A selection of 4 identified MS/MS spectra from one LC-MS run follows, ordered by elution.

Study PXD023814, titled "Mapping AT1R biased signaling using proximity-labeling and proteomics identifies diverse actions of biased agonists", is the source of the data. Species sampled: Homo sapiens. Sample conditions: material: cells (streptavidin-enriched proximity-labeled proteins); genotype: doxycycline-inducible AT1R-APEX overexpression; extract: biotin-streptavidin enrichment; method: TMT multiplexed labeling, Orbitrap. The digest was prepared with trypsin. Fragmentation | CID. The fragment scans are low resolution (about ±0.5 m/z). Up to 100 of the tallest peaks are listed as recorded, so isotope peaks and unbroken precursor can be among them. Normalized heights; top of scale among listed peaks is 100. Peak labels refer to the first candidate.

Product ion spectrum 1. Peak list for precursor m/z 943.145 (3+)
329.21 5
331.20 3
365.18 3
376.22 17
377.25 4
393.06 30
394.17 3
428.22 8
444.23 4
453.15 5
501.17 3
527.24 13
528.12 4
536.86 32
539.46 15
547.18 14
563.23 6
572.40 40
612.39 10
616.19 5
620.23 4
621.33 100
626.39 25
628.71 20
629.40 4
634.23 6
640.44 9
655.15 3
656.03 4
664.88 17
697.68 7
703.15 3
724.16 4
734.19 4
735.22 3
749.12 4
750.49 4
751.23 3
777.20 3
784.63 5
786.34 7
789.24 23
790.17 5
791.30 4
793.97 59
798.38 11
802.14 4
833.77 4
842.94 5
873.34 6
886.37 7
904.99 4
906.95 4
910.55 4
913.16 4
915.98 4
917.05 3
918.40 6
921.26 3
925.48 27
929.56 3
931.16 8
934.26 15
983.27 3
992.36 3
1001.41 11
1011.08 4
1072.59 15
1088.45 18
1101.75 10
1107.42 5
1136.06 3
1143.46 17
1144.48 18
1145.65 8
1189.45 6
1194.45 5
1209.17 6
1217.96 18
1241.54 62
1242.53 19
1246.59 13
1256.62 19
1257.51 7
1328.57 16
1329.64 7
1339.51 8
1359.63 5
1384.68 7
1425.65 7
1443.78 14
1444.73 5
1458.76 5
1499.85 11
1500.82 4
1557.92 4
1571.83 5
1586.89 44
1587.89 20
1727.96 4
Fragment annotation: y1+ 376.22 | y2+ 539.46 | y3+ 626.39 | y4+ 789.24 | y5+ 918.40 | y7+ 1144.48 | y8+ 1241.54 | y8++ 621.33 | y9+ 1328.57 | y9++ 664.88 | y10+ 1443.78 | y11+ 1571.83 | y11++ 786.34 | b1+ 393.06 | b6+ 873.34 | b7+ 1001.41 | b8+ 1072.59 | b8++ 536.86 | b9+ 1143.46 | b9++ 572.40 | b10+ 1256.62 | b10++ 628.71 | b11+ 1384.68 | b12+ 1499.85 | b12++ 750.49 | b13+ 1586.89 | b13++ 793.97 | b18++ 1101.75 | a1+ 365.18 | y20++ or b20-H2O++ 1217.96 | y1+ isotope 377.25 | b1+ isotope 394.17 | y4+ isotope 790.17 | y7+ isotope 1145.65 | y8+ isotope 1242.53 | b10+ isotope 1257.51 | y9+ isotope 1329.64 | y10+ isotope 1444.73 | b12+ isotope 1500.82 | b13+ isotope 1587.89
Call: (+229.16)-YPPSQAQAALQDSPPEEYSYK(+229.16)
Reliability: confident
Close rivals: none close
Chemical formula: C122[13C]8H193N27[15N]2O41
Source protein: Choline/ethanolamine transporter FLVCR1 (FLVCR1, Q9Y5Y0)
Precursor neutral mass: 2826.413 Da

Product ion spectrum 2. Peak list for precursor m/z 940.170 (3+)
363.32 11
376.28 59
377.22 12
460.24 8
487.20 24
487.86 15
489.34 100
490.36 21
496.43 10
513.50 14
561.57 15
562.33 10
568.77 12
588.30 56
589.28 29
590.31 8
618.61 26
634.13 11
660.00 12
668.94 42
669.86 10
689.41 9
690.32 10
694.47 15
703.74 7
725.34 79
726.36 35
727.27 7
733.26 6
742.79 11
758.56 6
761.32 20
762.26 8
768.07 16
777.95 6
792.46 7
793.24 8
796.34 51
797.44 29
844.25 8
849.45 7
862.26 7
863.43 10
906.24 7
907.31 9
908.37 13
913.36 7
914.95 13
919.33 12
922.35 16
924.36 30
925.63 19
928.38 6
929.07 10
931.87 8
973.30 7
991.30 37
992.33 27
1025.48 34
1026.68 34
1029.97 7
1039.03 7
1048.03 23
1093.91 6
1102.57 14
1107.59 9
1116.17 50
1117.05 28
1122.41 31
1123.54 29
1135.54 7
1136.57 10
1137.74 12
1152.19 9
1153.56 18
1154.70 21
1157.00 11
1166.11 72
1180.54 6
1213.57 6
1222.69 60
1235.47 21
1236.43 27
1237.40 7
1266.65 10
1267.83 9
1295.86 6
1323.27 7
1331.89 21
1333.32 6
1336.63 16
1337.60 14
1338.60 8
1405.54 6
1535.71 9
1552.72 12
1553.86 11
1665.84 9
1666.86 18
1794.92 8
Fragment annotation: y1+ 376.28 | y2+ 489.34 | y3+ 588.30 | y4+ 725.34 | y4++ 363.32 | y5+ 796.34 | y6+ 924.36 | y7+ 1025.48 | y8+ 1153.56 | y9+ 1266.65 | y12++ 792.46 | y13++ 849.45 | y14++ 914.95 | y16++ 1029.97 | y19++ 1180.54 | b2+ 460.24 | b4+ 690.32 | b5+ 761.32 | b6+ 862.26 | b7+ 991.30 | b8+ 1122.41 | b9+ 1235.47 | b10+ 1336.63 | b10++ 668.94 | b12+ 1552.72 | b13+ 1665.84 | y8-H2O+ 1135.54 | y8-NH3+ 1136.57 | y10-H2O++ 689.41 | b6-H2O+ 844.25 | b7-H2O+ 973.30 | b10-H2O++ 660.00 | b11-H2O+ 1405.54 | y1+ isotope 377.22 | y2+ isotope 490.36 | y4+ isotope 726.36 | b5+ isotope 762.26 | y5+ isotope 797.44 | b7+ isotope 992.33 | y9+ isotope 1267.83 | b10+ isotope 1337.60 | b12+ isotope 1553.86
Call: (+229.16)-TEETATEMLTSELQTQAHVIK(+229.16)
Reliability: confident
Close rivals: none close
Chemical formula: C115[13C]8H206N28[15N]2O42S
Source protein: A-kinase anchor protein 12 (AKAP12, Q02952)
Precursor neutral mass: 2817.488 Da

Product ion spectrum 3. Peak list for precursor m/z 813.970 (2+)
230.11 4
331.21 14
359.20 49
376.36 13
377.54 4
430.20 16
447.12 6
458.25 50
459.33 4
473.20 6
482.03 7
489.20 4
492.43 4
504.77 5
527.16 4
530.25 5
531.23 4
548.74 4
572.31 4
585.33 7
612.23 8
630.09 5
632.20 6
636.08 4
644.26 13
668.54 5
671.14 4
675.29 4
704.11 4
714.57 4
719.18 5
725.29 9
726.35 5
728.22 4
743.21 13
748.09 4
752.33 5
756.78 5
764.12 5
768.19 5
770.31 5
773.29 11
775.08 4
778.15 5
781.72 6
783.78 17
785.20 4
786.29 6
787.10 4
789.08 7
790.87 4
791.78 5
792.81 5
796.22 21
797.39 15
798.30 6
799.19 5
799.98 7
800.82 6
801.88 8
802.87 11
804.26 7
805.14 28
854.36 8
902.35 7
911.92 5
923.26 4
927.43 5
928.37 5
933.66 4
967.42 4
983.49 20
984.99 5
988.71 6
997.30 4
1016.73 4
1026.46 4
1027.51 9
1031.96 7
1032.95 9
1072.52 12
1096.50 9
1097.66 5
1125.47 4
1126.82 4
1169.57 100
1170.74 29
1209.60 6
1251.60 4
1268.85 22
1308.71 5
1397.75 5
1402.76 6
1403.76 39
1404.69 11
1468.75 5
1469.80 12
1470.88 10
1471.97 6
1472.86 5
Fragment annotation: y6+ 644.26 | y7+ 773.29 | y8+ 902.35 | y10+ 1072.52 | y11+ 1169.57 | y12+ 1268.85 | b1+ 359.20 | b2+ 458.25 | b4+ 612.23 | b5+ 725.29 | b6+ 854.36 | b7+ 983.49 | b8+ 1096.50 | b9+ 1209.60 | b10+ 1308.71 | y12-NH3+ 1251.60 | a1+ 331.21 | a2+ 430.20 | p-H2O++ 805.14 | b2+ isotope 459.33 | b5+ isotope 726.35 | b8+ isotope 1097.66 | y11+ isotope 1170.74
Call: (+229.16)-EVPGIEELLVSGR
Reliability: confident
Close rivals: none close
Chemical formula: C69[13C]4H124N17[15N]O23
Source protein: Nck-associated protein 5-like (NCKAP5L, Q9HCH0)
Precursor neutral mass: 1625.925 Da

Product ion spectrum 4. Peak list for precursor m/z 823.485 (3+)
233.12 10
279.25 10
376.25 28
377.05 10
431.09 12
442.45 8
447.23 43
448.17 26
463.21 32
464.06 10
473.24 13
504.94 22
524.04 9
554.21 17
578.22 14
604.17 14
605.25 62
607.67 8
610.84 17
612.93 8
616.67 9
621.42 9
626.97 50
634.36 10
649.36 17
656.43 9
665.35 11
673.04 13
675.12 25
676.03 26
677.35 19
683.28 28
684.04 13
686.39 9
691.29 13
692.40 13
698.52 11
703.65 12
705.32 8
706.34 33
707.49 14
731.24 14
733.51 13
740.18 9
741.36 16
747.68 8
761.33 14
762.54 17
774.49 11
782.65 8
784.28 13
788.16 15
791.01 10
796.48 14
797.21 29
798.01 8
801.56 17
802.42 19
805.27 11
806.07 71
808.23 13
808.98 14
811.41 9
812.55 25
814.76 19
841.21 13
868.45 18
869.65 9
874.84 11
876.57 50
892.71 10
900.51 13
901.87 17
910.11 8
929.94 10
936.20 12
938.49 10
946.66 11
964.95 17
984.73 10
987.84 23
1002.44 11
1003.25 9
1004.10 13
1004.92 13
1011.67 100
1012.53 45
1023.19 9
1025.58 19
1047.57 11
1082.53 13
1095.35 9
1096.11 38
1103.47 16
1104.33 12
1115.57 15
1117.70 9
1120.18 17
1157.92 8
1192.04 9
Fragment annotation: y1+ 376.25 | y2+ 463.21 | y3+ 578.22 | y4+ 649.36 | y5+ 706.34 | y7+ 876.57 | y11++ 677.35 | y14++ 841.21 | b8+ 1115.57 | b9++ 626.97 | b12++ 797.21 | y6-NH3+ 802.42 | y2+ isotope 464.06 | y5+ isotope 707.49
Call: (+229.16)-C(+57.02)AILTTLIHLVQGLGADSK(+229.16)
Reliability: confident
Close rivals: none close
Chemical formula: C104[13C]8H192N26[15N]2O31S
Source protein: Importin-11 (IPO11, Q9UI26)
Precursor neutral mass: 2467.433 Da